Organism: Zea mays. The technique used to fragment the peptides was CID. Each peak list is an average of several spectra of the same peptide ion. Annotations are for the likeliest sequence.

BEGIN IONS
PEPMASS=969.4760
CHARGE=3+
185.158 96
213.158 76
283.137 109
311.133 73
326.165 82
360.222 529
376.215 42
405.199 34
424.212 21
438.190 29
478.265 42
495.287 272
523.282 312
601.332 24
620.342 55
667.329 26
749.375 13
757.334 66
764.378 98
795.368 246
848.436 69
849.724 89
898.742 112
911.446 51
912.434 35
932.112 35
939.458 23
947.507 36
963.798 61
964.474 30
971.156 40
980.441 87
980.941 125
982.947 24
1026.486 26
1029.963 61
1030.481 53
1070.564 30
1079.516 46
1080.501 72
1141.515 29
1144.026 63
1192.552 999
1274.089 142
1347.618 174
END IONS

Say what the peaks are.
405.199 (y3 +ETR), 667.329 (y5 +YV), 764.378 (y6 +P), 911.446 (y7 +F), 1026.486 (y8 +D), 1141.515 (y9 +D), 757.334 (y12^2+ +EDK), 980.441 (y16^2+), 1029.963 (y17^2+ +V), 1079.516 (y18^2+ +V), 1144.026 (y19^2+ +E), 1192.552 (y20^2+ +P), 1274.089 (y21^2+ +Y), 849.724 (y21^3+), 1347.618 (y22^2+ +F), 898.742 (y22^3+), 213.158 (b2 +LV), 360.222 (b3 +F), 523.282 (b4 +Y), 620.342 (b5 +P), 749.375 (b6 +E), 848.436 (b7 +V), 947.507 (b8 +V), 185.158 (a2), 495.287 (a4), 963.798 (p-NH3^3+), 283.137 (int FY-CO), 311.133 (int FY), 326.165 (int PEV), 912.434 (y7 13C), 980.941 (y16^2+ 13C), 1030.481 (y17^2+ 13C)

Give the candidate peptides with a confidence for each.
LVFYPEVVGFLEEDKDDFPYVETR [99%]